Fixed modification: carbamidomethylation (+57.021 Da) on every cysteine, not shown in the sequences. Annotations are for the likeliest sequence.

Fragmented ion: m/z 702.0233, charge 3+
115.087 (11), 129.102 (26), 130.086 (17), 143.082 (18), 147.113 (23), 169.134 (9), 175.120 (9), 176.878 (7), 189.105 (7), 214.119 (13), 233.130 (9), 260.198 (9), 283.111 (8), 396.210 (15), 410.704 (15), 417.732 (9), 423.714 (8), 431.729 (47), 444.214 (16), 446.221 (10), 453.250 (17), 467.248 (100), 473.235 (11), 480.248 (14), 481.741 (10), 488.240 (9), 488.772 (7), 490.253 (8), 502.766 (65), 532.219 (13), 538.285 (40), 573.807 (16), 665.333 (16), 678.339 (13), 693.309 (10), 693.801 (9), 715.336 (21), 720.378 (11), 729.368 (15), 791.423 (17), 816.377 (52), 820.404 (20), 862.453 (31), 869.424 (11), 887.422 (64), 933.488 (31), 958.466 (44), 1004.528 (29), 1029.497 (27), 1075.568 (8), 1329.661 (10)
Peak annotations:
ion	m/z
y1+ +K	147.113
y7+	715.336
y8+ +T	816.377
y9+ +A	887.422
y9++	444.214
y10+ +A	958.466
y11+ +A	1029.497
b7+	720.378
b8+ +A	791.423
b8++	396.210
b9+ +A	862.453
b9++	431.729
b10+ +A	933.488
b10++	467.248
b11+ +A	1004.528
b11++	502.766
b12+ +A	1075.568
b12++	538.285
b13++ +A	573.807
y1-H2O+	129.102
y1-NH3+	130.086
y5-NH3+	473.235
AA-CO internal	115.087
AA internal	143.082
AAA internal	214.119
Proposed sequence: LAQQHAAAAAAAAAATN[Ammonia-loss]QQGSAK
Probability correct: 30%
Runners-up: LAQQHAAAAAAAAAATNQ[Ammonia-loss]QGSAK (25%); LAQQHAAAAAAAAAATNQQ[Ammonia-loss]GSAK (20%)
The peaks do not settle the modification site.
Neutral mass: 2103.048 Da

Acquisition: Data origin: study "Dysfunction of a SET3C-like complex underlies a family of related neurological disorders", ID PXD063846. Origin (species): Mus musculus. Recorded for this sample: strain: Flp-In T-REx 293; material: cells; genotype: TBLR1 knockout; treatment: bait: wild-type TBLR1-mCherry. Proteolytic enzyme: trypsin. The fragments were produced by HCD.